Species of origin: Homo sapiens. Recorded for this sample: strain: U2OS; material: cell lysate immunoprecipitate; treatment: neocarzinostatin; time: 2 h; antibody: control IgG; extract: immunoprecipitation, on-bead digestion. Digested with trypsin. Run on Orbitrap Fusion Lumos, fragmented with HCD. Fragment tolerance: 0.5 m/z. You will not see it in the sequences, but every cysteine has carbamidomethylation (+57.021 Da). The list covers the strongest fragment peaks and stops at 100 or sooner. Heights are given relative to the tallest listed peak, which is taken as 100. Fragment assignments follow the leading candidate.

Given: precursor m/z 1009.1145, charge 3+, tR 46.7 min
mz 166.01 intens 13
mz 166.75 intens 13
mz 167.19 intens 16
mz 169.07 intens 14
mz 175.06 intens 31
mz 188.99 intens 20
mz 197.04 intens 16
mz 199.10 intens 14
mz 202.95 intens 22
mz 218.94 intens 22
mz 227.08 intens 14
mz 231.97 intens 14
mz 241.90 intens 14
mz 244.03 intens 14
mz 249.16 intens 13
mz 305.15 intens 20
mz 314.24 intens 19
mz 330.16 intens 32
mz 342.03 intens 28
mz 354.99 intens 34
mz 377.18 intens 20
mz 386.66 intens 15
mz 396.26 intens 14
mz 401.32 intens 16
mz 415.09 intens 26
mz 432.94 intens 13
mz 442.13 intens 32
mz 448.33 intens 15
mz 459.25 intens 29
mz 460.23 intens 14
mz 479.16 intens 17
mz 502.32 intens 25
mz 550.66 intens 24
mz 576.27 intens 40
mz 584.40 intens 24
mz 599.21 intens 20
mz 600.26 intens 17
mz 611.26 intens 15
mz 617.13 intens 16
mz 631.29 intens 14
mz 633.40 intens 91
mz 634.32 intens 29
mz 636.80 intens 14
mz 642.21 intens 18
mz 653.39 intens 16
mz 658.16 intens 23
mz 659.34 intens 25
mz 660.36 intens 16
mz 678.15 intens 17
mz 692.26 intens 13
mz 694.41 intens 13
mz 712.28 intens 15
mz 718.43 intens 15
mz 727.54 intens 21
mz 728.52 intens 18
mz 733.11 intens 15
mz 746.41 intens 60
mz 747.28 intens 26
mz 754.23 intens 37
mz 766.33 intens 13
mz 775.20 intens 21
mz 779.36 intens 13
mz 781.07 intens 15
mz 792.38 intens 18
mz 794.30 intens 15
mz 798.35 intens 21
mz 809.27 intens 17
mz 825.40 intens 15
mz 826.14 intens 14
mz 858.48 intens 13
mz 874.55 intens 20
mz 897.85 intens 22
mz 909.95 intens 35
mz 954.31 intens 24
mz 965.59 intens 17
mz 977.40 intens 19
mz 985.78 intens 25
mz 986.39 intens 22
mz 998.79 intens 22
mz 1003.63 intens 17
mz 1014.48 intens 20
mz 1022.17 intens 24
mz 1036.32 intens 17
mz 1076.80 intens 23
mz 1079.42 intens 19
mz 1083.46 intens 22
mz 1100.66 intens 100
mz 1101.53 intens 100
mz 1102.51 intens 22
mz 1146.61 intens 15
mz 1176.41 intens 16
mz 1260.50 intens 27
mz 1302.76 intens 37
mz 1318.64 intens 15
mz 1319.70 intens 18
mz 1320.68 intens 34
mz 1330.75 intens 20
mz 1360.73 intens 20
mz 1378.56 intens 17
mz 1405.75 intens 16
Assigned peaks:
* 175.06 = y(1) +R
* 576.27 = y(5)
* 633.40 = y(6) +G
* 746.41 = y(7) +I
* 874.55 = y(8) +Q
* 1003.63 = y(9) +E
* 1100.66 = y(10) +P
* 1302.76 = y(12) +SD
* 1360.73 = y(26)^2
* 792.38 = b(8)
* 1076.80 = b(21)^2
* 459.25 = b(5)-H2O
* 659.34 = b(7)-H2O
* 634.32 = y(6) M+1
* 747.28 = y(7) M+1
Top candidate: FASGNTVDGYSSSDSFTSDPEQIGSNVTR (90%)
Modified residues: none; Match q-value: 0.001; Protein match: Isoform 3 of RalBP1-associated Eps domain-containing protein 1 (REPS1, Q96D71-3); Residues: 503-531; Species: Homo sapiens